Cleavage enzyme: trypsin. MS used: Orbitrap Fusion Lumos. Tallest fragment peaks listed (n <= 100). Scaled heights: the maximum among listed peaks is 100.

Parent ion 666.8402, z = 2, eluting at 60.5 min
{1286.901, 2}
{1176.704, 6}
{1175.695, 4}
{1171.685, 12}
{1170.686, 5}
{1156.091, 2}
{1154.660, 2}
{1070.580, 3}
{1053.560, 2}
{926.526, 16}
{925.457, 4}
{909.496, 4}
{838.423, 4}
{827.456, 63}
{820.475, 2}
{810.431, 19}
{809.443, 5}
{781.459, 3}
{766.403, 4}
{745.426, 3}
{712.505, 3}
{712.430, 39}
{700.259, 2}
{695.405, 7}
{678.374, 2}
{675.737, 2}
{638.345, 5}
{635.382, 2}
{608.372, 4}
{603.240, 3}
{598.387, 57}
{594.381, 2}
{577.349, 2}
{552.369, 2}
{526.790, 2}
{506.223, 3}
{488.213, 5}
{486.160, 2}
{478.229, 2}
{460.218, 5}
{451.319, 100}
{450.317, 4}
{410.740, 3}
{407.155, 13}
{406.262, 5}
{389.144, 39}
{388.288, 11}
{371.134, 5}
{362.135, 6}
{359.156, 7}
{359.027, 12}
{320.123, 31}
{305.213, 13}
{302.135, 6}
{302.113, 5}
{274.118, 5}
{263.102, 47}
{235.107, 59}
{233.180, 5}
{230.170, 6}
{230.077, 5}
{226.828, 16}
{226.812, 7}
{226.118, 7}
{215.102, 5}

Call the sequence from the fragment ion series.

The uncharged mass of the precursor at m/z 666.8402 (2+) is 1331.666 Da.

y series, C-terminal end first, starting from the mass of water plus a proton (19.018):
y1 451.319: +432.301 = K(+304.21)
y2 598.387: +147.068 = F
y3 712.430: +114.043 = N
y4 827.456: +115.026 = D
y5 926.526: +99.070 = V
y7 1070.580: +144.054 = possibly G + S
From the last y ion to the intact peptide (MH+): 262.09 = possibly D + F, or M + M

Take a proton (1.007) as the start and read the b series from the N-terminus:
b2 263.102: +262.095 = possibly D + F, or M + M
b3 320.123: +57.021 = G
b4 407.155: +87.032 = S
b5 506.223: +99.068 = V

Combined: [gap 262.095]GSVDNFK(tmtpro). These steps give only the mass of each gap.

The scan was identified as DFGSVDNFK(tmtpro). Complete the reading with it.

262.095 Da is DF, whose residues add up to 262.095.
Total: 1331.668 Da calculated, 1331.666 Da from the precursor.

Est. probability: 99%
Fragment matches: y(1) (451.32); y(2) (598.39); y(3) (712.43); y(4) (827.46); y(5) (926.53); y(7) (1070.58); b(2) (263.10); b(3) (320.12); b(4) (407.16); b(5) (506.22); y(3)-NH3 (695.41); y(4)-H2O (809.44); y(4)-NH3 (810.43); y(5)-NH3 (909.50); y(7)-NH3 (1053.56); y(7)-H2O^2 (526.79); b(3)-H2O (302.11); b(4)-H2O (389.14); b(5)-H2O (488.21); b(6)-H2O (603.24); a(2) (235.11); a(5) (478.23); int. VD (215.10); int. DN (230.08); int. SVD (302.14); int. GSVD (359.16); tag ion (305.21)